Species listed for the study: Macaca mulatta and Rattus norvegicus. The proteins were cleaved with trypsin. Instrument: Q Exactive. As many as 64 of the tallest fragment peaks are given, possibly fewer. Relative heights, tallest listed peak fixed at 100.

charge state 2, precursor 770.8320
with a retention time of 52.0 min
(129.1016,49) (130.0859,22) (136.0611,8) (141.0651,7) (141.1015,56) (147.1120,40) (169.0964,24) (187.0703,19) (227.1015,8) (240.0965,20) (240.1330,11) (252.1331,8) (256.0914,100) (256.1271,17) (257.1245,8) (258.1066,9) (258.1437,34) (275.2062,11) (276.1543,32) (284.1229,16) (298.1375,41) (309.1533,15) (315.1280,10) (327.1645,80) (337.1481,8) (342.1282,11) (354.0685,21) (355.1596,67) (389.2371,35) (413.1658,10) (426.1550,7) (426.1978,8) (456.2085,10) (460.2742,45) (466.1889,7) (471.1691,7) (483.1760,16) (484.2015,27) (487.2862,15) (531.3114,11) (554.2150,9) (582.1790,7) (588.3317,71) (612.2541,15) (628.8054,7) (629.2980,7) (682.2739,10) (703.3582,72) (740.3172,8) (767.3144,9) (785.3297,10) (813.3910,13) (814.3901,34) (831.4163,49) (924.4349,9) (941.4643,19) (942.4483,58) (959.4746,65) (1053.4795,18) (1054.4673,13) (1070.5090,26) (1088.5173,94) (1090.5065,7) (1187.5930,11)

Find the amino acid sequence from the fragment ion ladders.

Precursor m/z 770.8320, charge 2+, neutral mass 1539.649 Da.

y ladder (C-terminus first), start = water + proton (19.018):
y1 147.1120: +128.0942 = K
y2 276.1543: +129.0423 = E
y3 389.2371: +113.0828 = L/I
y4 460.2742: +71.0371 = A
y5 531.3114: +71.0372 = A
y6 588.3317: +57.0203 = G
y7 703.3582: +115.0265 = D
y8 831.4163: +128.0581 = Q
y9 959.4746: +128.0583 = Q
y10 1088.5173: +129.0427 = E
y11 1187.5930: +99.0757 = V
Whole peptide (MH+) minus the last y ion: 353.06 = a stretch that the mass alone does not identify

The b series goes from the N-terminus, and its starting value is a proton (1.007):
b? 187.0703: +186.0630 = a gap consistent with W, or A + D, or E + G
b? 354.0685: +166.9982 = S(+79.97)
b? 582.1790: +228.1105 = a gap consistent with D + L/I, or E + V, or M + P

That gives (186.0630 Da)S(ph)VEQQDGAALEK; these steps do not settle the rest. L stands for leucine or isoleucine, which have the same mass.

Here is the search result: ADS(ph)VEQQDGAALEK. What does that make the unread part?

186.0630: AD, 186.064 by calculation
Total: 1539.645 Da calculated, 1539.649 Da from the precursor.

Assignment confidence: 0.99
Identified fragments:
mz,ion
256.09,b3-H3PO4
1088.52,y10
703.36,y7
588.33,y6
355.16,b4-H3PO4
959.47,y9
942.45,y9-NH3
831.42,y8
129.10,y1-H2O
460.27,y4
147.11,y1
389.24,y3
258.14,y2-H2O
814.39,y8-NH3
276.15,y2
484.20,b5-H3PO4
1070.51,y10-H2O
130.09,y1-NH3
354.07,b3
240.10,EQ-H2O internal
941.46,y9-H2O
187.07,b2
612.25,b6-H3PO4
1187.59,y11
531.31,y5
315.13,DGAA internal
258.11,EQ internal
257.12,QQ internal
740.32,b7-H3PO4
582.18,b5
628.81,y12-H3PO4^2+